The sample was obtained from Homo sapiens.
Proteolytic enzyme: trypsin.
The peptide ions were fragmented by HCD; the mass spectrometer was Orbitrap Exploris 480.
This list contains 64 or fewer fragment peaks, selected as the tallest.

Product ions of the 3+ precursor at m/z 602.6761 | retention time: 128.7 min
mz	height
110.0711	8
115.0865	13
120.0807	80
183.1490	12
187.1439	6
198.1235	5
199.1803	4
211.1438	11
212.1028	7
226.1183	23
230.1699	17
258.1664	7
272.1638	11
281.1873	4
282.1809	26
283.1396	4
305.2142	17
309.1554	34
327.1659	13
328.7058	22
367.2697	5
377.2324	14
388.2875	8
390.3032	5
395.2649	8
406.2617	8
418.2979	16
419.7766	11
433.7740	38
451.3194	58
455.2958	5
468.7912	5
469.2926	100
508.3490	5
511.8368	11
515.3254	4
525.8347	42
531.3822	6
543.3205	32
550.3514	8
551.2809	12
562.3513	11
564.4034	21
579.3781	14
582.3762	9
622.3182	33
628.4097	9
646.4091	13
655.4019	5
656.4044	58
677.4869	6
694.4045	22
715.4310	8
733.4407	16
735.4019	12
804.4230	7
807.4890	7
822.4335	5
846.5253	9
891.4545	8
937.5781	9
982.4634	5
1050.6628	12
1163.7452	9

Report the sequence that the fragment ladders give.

The precursor, m/z 602.6761 with charge state 3+, has neutral mass 1805.006 Da.

y series | from C-terminus | start H2O + H+ (19.018):
y1 451.3194: +432.3016 = K(+304.21)
y2 564.4034: +113.0840 = L/I
y3 677.4869: +113.0835 = L/I
Subtract the last y ion from the whole peptide (MH+): 1128.53 = a gap that this step does not resolve

In the b series, reading runs from the N-terminus and begins at a proton (1.007):
b2 551.2809: +550.2736 = a gap (could be D + M, after taking off the terminal +304.21, in either order)
b3 622.3182: +71.0373 = A
b4 735.4019: +113.0837 = L/I
b5 822.4335: +87.0316 = S
b6 982.4634: +160.0299 = C(+57.02)

The complement of y 677.4869 lies 147.07 from b 982.4634: F

So far the sequence reads [gap 550.2736]ALSC[Carbamidomethyl]FLLK[TMTpro], with masses in place of the unread parts. Read L as L or I.

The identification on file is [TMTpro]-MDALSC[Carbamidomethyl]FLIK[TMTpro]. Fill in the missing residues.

- [TMTpro]-MD: calculated 550.275, observed 550.2736
Its calculated mass is 1805.008 Da, and the precursor gives 1805.006.

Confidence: 99%
Fragment matches:
* 120.0807 = F immonium
* 305.2142 = intact tag
* 451.3194 = y1
* 551.2809 = b2
* 564.4034 = y2
* 622.3182 = b3
* 677.4869 = y3
* 735.4019 = b4
* 804.4230 = b5-H2O
* 822.4335 = b5
* 982.4634 = b6